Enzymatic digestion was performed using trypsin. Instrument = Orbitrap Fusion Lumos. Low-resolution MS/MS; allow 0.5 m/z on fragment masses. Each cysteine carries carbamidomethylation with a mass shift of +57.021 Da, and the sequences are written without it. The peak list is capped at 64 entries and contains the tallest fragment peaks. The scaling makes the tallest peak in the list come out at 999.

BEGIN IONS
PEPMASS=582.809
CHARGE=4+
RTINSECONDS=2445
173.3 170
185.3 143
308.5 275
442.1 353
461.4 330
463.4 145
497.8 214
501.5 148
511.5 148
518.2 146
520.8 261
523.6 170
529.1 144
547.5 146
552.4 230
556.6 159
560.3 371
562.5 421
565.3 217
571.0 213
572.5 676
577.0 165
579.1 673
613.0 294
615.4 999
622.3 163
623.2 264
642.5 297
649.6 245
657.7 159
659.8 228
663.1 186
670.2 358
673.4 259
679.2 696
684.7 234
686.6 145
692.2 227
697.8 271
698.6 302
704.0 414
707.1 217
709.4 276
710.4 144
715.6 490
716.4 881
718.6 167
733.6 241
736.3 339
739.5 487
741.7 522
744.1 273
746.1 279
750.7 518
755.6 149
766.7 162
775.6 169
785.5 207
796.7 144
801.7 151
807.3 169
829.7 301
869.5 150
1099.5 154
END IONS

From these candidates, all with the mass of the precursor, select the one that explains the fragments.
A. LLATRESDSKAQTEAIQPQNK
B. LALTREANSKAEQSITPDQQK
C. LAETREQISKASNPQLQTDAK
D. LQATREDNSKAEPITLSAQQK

B, which is LALTREANSKAEQSITPDQQK. The number of matched b and y ions is 6 for A, 18 for B, 11 for C and 7 for D.

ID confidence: 99%
Ion assignments:
- 185.3: b2
- 308.5: y5++
- 518.2: y4
- 572.5: b16+++
- 615.4: y5
- 623.2: y11++
- 707.1: b13++
- 715.6: y19+++
- 716.4: y6
- 739.5: y20+++
- 750.7: b14++
- 755.6: b7
- 807.3: b15++
- 829.7: y7
- 869.5: b8